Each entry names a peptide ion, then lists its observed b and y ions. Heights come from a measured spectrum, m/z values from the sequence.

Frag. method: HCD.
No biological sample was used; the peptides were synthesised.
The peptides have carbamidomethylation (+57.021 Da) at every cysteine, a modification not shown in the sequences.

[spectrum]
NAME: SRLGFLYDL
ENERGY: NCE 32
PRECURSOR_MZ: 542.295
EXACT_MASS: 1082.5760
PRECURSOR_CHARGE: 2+
       m/e        int      label
   132.102         36         y1
   244.140          6         b2
   247.129         52         y2
   281.161          1       b5^2
   337.703          2       b6^2
   357.224          2         b3
   410.192          4         y3
   414.246          5         b4
   419.235          1       b7^2
   523.276          1         y4
   561.314         43         b5
   674.398        100         b6
   837.462         45         b7
   952.489         64         b8

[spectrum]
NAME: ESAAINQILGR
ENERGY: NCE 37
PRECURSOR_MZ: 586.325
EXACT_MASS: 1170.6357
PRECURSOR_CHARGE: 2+
       m/e        int      label
   175.119          9         y1
   217.082          7         b2
   232.140         21         y2
   288.119         16         b3
   345.224         23         y3
   359.156          9         b4
   458.309         19         y4
   472.240          1         b5
   586.367         23         y5
   700.410        100         y6
   813.494         49         y7
   884.531         30         y8
   955.568         17         y9
  1042.600          3        y10

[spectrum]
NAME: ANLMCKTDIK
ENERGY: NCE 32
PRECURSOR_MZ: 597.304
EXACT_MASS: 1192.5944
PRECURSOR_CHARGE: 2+
       m/e        int      label
   147.113         56         y1
   186.087         97         b2
   260.197        100         y2
   299.171         48         b3
   375.224          8         y3
   382.702          3       y6^2
   430.212          5         b4
   448.222          9       y7^2
   467.710          2       b8^2
   476.271         17         y4
   504.764         20       y8^2
   524.252          1       b9^2
   561.786         15       y9^2
   590.242          3         b5
   604.366         16         y5
   718.337          3         b6
   764.397         51         y6
   819.385          7         b7
   895.438         65         y7
   934.412         54         b8
  1008.522         25         y8
  1047.496          7         b9
  1122.565          1         y9

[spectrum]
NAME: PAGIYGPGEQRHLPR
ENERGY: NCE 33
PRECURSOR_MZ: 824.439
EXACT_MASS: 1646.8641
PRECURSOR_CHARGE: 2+
       m/e        int      label
   175.119         30         y1
   226.119        100         b3
   272.172         56         y2
   339.203         43         b4
   502.266         27         b5
   522.315         35         y4
   545.299         22       y9^2
   655.342         27      y11^2
   688.857         29      b13^2
   740.394         46      y13^2
   806.474         31         y6
   842.404         24         b9
  1146.613         29        y10

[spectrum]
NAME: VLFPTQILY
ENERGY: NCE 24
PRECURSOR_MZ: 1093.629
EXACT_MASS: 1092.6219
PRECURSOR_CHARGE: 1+
       m/e        int      label
   182.081          1         y1
   213.160          1         b2
   295.165          1         y2
   360.228          2         b3
   457.281          2         b4
   536.308          5         y4
   558.329          2         b5
   637.356          1         y5
   686.387         33         b6
   734.408         93         y6
   799.471        100         b7
   881.477         40         y7
   912.555         62         b8
   994.561          1         y8

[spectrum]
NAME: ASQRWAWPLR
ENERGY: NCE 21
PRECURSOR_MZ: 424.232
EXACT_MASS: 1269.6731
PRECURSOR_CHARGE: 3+
       m/e        int      label
   159.076          8         b2
   175.119          4         y1
   193.132         14       y3^2
   222.122          1       b4^2
   286.171          7       y4^2
   287.135          1         b3
   288.203          3         y2
   315.161          3       b5^2
   321.690          1       y5^2
   350.680         10       b6^2
   385.256        100         y3
   443.236          3         b4
   443.720         21       b7^2
   492.246          1       b8^2
   492.780          7       y7^2
   548.788          2       b9^2
   556.809         53       y8^2
   571.335         28         y4
   600.325         38       y9^2
   629.315          7         b5
   642.372          6         y5
   700.353         39         b6
   828.452          1         y6
   886.432          7         b7

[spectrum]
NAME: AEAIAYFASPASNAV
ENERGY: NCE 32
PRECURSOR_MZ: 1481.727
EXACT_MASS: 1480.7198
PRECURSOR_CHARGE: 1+
       m/e        int      label
   189.123          3         y2
   201.087         17         b2
   272.124         49         b3
   303.166          7         y3
   385.208         20         b4
   390.198          4         y4
   456.245         20         b5
   558.288        100         y6
   619.309         16         b6
   645.320         23         y7
   716.357          4         y8
   766.377          8         b7
   837.414          3         b8

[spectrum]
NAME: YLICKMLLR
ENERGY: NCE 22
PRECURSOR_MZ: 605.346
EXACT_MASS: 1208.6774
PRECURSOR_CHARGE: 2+
       m/e        int      label
   175.119         13         y1
   277.155         55         b2
   288.203          5         y2
   390.239         11         b3
   401.287          7         y3
   410.730         14       y6^2
   467.272        100       y7^2
   523.814         20       y8^2
   532.328         21         y4
   550.269          6         b4
   660.423         18         y5
   678.364          4         b5
   809.405          5         b6
   820.453         51         y6
   922.489          5         b7
   933.537         43         y7
  1035.573          8         b8

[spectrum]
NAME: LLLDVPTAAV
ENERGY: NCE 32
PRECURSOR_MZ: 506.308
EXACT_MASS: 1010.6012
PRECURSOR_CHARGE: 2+
       m/e        int      label
   118.086        100         y1
   189.123         65         y2
   227.175        100         b2
   455.286         40         b4
   458.261         50         y5
   554.355         61         b5
   823.492         31         b8

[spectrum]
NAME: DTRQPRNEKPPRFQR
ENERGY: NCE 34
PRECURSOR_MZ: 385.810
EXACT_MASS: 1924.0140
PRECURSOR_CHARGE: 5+
       m/e        int      label
   175.119          8         y1
   217.082          1         b2
   251.124          1       b4^2
   267.489          7       y6^3
   303.178          1         y2
   303.677          3       y4^2
   310.187          1       y7^3
   333.165          1       b8^3
   352.204         56       y5^2
   373.183          4         b3
   375.863          1       b9^3
   377.701          7       b6^2
   391.216          1       y9^3
   400.730        100       y6^2
   408.214          2      b10^3
   434.723          9       b7^2
   440.565          1      b11^3
   443.250          1      y10^3
   450.246          8         y3
   464.777          2       y7^2
   475.600          3      y11^3
   499.244          8       b8^2
   501.242          2         b4
   518.287          1      y12^3
   529.299          1       y8^2
   563.292          5       b9^2
   586.320          1       y9^2
   606.347          1         y4
   703.400          1         y5
   738.395          1      b12^2

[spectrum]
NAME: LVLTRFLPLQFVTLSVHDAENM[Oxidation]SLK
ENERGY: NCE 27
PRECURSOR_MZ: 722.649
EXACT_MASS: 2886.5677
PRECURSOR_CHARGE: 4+
       m/e        int      label
   147.113         11         y1
   213.160         48         b2
   470.803         22       b8^2
   580.274          9      y10^2
   591.374          9      b10^2
   623.790         10      y11^2
   664.908         16      b11^2
   682.351         23      y18^3
   730.461         10         b6
   730.856         55      y13^2
   780.390         57      y14^2
   843.545         64         b7
   853.925         94      y15^2
   854.784         13      y22^3
   892.479        100      y23^3
   917.954         26      y16^2
   923.414          8         y8
  1023.022         33      y18^2
  1053.682         26         b9
  1060.473         14         y9
  1079.564          8      y19^2
  1181.740         13        b10